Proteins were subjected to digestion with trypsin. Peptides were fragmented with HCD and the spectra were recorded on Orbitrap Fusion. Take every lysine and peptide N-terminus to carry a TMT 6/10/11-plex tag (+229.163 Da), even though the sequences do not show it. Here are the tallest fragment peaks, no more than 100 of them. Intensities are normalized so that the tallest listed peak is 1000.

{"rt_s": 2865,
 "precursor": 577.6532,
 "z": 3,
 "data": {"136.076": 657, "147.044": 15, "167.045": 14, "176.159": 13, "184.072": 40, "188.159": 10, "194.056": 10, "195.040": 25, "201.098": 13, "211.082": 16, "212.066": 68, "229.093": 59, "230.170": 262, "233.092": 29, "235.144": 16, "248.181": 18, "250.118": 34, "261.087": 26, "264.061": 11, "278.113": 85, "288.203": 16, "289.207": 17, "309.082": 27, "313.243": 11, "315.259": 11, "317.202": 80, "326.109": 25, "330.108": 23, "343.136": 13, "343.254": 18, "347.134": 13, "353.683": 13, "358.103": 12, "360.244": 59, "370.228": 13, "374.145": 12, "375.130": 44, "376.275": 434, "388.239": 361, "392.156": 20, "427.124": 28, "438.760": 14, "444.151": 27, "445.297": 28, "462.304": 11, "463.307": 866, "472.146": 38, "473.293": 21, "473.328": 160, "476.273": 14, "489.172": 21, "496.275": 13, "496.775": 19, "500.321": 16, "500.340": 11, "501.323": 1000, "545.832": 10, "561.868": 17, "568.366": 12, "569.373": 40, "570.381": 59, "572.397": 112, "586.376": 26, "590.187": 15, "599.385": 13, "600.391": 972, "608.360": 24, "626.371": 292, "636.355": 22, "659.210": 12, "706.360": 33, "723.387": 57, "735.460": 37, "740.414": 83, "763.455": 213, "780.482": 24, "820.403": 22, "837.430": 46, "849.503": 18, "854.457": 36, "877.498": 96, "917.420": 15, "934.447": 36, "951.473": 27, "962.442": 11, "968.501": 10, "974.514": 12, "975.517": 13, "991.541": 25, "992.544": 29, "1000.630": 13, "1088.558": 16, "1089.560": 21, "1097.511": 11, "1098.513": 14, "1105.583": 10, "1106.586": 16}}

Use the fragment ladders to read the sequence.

The precursor m/z of 577.6532 at charge 3+ translates to a neutral mass of 1729.938 Da.

Reading from the C-terminal end, the y series starts at water plus a proton (19.018):
y1 376.275: +357.257 = K(+229.16)
y2 463.307: +87.032 = S
y3 626.371: +163.064 = Y
y4 740.414: +114.043 = N
y5 854.457: +114.043 = N
y6 968.501: +114.044 = N
From the last y ion up to MH+: 762.44 = residues not identified by this step

b fragments, read from the N-terminus, starting with one proton (1.007):
b1 317.202: +316.195 = S with the terminal +229.16
b2 388.239: +71.037 = A
b3 501.323: +113.084 = L/I
b4 600.391: +99.068 = V
b5 763.455: +163.064 = Y
b6 877.498: +114.043 = N
b7 991.541: +114.043 = N
b8 1105.583: +114.042 = N
MH+ less water exceeds the last b ion by 607.35, corresponding to residues not identified by this step

The matched peptide reads SALVYNNNYSK and has a calculated mass of 1729.940 Da. The masses do not tell L from I, so that choice is not read from the ladders.

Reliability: 99%
Peak annotations: Y immonium (136.076) | int. NN-CO (201.098) | int. NN (229.093) | tag ion (230.170) | int. YN-CO (250.118) | int. YN (278.113) | a1 (289.207) | b1 (317.202) | int. NNN (343.136) | a2 (360.244) | b2-H2O (370.228) | y1 (376.275) | b2 (388.239) | int. YNN (392.156) | y2-H2O (445.297) | y2 (463.307) | a3 (473.328) | b3 (501.323) | a4 (572.397) | b4 (600.391) | y3-H2O (608.360) | y3 (626.371) | y4-NH3 (723.387) | a5 (735.460) | y4 (740.414) | b5 (763.455) | y5-NH3 (837.430) | a6 (849.503) | y5 (854.457) | b6 (877.498) | y6-NH3 (951.473) | y6 (968.501) | b7-NH3 (974.514) | b7-NH3 13C (975.517) | b7 (991.541) | b7 13C (992.544) | b8-NH3 (1088.558) | b8-NH3 13C (1089.560) | b8 (1105.583)